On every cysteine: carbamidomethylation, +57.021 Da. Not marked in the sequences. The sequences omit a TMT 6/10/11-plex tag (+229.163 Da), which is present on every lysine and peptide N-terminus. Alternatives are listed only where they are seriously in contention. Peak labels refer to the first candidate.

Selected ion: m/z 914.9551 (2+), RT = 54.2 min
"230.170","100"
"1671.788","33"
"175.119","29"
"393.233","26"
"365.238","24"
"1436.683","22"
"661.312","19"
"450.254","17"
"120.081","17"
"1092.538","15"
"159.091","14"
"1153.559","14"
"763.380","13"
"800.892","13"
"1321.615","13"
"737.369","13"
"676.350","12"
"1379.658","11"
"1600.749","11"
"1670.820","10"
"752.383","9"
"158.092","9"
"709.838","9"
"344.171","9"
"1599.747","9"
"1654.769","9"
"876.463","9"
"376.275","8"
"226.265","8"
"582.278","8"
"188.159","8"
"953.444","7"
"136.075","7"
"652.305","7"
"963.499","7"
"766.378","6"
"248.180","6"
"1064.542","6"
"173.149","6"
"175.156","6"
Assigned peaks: y1 +R 175.119; y5 737.369; y7 +SE 953.444; y9 +SL 1153.559; y11 +PE 1379.658; y12 +G 1436.683; b1 +Y 393.233; b2 +G 450.254; b4 +PE 676.350; b5 +S 763.380; b6 +L 876.463; b7 +S 963.499; b8 +E 1092.538; y1-17 158.092; y2-17 344.171; y12-18^2+ 709.838; a1 365.238; a8 1064.542; immonium F 120.081; immonium Y 136.075; immonium W 159.091; tag ion 230.170
Rank 1: YGPESLSEFTQWR (prob. 0.99)
Modifications: only the fixed ones
Precursor mass error: -2.1 ppm
Share of listed intensity explained: 67%
Backbone bonds with an ion: 8 of 12
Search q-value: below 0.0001
Taxon: Homo sapiens
Neutral mass: 1827.896 Da
Order taken from the database: P3-E4, F9-W12

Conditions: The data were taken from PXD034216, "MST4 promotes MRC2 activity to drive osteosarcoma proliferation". The sample comes from Homo sapiens. Experimental condition: strain: SaOS-2; material: osteosarcoma cells; tmt mix: MST4 overexpression and empty vector control, three replicates each. The protease here was trypsin. Data were collected with HCD fragmentation on Orbitrap Fusion.